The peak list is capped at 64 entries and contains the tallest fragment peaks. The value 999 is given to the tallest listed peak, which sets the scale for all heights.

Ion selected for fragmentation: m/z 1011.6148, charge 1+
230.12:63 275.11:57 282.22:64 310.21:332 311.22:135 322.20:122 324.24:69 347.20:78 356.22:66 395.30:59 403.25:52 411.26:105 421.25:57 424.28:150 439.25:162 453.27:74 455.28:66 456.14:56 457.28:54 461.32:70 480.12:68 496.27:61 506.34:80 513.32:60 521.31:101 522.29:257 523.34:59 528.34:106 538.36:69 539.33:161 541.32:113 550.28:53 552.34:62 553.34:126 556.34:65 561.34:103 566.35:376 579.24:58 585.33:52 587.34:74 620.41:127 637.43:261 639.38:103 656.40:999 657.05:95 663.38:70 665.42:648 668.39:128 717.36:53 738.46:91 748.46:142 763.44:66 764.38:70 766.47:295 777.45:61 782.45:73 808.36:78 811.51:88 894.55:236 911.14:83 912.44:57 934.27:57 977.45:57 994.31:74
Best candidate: LLEPLVTQV
Estimated confidence: confident
Runners-up: none
Modified residues: none
Chemical formula: C47H82N10O14
Calculated mass: 1010.6012 Da
Matched intensity: 50%
Cleavages seen: 5 of 8
Precursor neutral mass: 1010.608 Da
Peak annotations: 347.20 y3, 656.40 y6, 356.22 b3, 453.27 b4, 566.35 b5, 665.42 b6, 766.47 b7, 639.38 y6-NH3, 748.46 b7-H2O, 538.36 a5, 637.43 a6, 310.21 int PLV, 411.26 int PLVT, 439.25 int EPLV, 539.33 int PLVTQ, 311.22 int PLV isotope

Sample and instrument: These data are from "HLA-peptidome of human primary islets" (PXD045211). Material from Homo sapiens was analysed. Peptides analyzed as is, no protease digest. Spectrometer: timsTOF SCP.